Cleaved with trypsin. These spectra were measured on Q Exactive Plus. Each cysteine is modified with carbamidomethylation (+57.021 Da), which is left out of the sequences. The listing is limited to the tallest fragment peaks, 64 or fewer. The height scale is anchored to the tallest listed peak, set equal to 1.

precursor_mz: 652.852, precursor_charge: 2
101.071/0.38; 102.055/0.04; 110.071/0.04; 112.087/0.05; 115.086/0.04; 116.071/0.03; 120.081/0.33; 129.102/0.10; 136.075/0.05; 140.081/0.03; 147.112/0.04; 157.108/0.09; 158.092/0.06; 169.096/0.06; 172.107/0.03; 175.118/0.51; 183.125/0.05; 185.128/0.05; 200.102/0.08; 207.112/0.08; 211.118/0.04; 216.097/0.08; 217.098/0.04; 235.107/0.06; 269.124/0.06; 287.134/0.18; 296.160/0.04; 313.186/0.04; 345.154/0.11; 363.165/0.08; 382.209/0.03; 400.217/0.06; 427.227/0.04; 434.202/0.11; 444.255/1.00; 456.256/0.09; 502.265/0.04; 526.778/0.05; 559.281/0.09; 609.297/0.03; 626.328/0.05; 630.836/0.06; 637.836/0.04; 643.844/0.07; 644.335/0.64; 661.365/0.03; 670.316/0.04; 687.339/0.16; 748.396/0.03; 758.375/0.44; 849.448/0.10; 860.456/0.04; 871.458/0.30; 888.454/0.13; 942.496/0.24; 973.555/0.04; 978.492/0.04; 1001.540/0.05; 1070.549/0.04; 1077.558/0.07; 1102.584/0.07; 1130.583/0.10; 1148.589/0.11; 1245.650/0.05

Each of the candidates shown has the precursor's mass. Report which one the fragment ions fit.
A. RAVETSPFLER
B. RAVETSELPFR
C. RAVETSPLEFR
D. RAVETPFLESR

A = RAVETSPFLER. b and y ions matched: 12 for A, 10 for B, 10 for C and 8 for D.

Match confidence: very strong
What each peak is:
* 644.335 = b(6)
* 175.118 = y(1)
* 120.081 = imm. F
* 287.134 = y(2)-NH3
* 888.454 = b(8)
* 1148.589 = y(10)
* 1130.583 = b(10)
* 849.448 = y(7)
* 157.108 = y(1)-H2O
* 456.256 = b(4)
* 1077.558 = y(9)
* 1102.584 = a(10)
* 643.844 = parent-H2O++
* 400.217 = y(3)-NH3
* 158.092 = y(1)-NH3
* 112.087 = imm. R-NH3
* 1001.540 = b(9)
* 626.328 = b(6)-H2O
* 211.118 = b(2)-NH3
* 860.456 = a(8)
* 978.492 = y(8)
* 102.055 = imm. E
* 661.365 = y(5)
* 748.396 = y(6)